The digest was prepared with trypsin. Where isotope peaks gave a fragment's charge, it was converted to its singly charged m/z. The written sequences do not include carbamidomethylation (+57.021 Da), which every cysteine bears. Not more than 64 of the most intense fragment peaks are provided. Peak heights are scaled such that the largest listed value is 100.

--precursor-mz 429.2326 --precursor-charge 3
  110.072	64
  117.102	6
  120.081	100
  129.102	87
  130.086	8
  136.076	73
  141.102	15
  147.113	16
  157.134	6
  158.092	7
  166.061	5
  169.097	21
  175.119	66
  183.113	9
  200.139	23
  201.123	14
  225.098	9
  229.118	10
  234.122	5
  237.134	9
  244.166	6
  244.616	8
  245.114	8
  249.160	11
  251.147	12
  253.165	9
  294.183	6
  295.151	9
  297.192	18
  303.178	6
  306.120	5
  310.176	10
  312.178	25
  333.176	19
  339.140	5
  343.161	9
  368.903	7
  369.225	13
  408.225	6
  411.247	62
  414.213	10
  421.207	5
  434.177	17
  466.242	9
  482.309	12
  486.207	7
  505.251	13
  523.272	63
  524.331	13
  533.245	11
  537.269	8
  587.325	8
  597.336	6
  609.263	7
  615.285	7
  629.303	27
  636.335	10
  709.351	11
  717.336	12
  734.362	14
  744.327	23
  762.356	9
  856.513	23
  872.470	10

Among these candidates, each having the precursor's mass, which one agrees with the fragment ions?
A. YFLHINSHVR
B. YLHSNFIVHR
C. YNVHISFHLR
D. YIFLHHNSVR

YLHSNFIVHR (B).

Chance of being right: 99%
Fragment annotation: y1+ +R = 175.12, y2+ +H = 312.18, y3+ +V = 411.25, y4+ +I = 524.33, y7+ +SNF = 872.47, b3+ +YLH = 414.21, b5+ +SN = 615.29, b6+ +F = 762.36, y1-NH3+ = 158.09, y2-NH3+ = 295.15, a2+ = 249.16, a6+ = 734.36, int(HS) = 225.10, int(VH) = 237.13, int(HSN) = 339.14, int(HSNF) = 486.21, imm H = 110.07, imm F = 120.08, imm Y = 136.08